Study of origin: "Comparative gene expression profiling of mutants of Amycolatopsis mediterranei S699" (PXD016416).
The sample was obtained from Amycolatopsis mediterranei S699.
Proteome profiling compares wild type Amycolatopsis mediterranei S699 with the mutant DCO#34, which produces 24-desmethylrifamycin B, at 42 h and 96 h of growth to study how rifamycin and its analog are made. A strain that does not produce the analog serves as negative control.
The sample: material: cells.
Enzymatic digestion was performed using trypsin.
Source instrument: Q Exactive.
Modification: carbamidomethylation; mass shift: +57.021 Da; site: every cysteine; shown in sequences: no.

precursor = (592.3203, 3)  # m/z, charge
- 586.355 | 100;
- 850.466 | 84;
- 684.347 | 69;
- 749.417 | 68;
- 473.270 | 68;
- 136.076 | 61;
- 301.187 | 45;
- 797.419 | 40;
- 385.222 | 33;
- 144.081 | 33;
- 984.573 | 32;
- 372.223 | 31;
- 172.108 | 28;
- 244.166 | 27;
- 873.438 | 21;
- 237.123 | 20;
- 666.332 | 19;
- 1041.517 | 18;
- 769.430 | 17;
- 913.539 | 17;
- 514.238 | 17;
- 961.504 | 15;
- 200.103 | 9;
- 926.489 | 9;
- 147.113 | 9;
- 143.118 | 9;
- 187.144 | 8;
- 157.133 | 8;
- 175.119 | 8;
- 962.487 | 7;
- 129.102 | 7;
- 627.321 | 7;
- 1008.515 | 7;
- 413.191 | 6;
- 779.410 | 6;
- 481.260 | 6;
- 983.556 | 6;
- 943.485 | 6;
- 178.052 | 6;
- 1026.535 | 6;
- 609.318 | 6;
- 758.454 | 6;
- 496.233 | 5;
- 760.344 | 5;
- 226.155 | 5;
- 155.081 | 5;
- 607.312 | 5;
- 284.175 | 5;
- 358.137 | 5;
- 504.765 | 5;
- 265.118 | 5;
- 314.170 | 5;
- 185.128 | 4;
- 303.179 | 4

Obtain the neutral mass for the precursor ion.
1773.939 Da [(m/z − 1.00728) × 3].

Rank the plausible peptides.
AGFHTLGLQTYLTAGPK - 99%

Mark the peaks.
147.113 y1, 244.166 y2, 301.187 y3, 372.223 y4, 473.270 y5, 586.355 y6, 749.417 y7, 850.466 y8, 413.191 b4, 514.238 b5, 627.321 b6, 314.170 b6^2+, 684.347 b7, 797.419 b8, 1026.535 b10, 129.102 y1-18, 226.155 y2-18, 961.504 y9-17, 496.233 b5-18, 609.318 b6-18, 666.332 b7-18, 779.410 b8-18, 1008.515 b10-18, 504.765 b10-18^2+, 769.430 a8, 155.081 GP internal, 237.123 TY-28 internal, 265.118 TY internal, 136.076 imm. Y

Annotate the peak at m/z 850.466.
Assignment for m/z 850.466: y8, i.e. the last 8 residues (TYLTAGPK), charge 1+.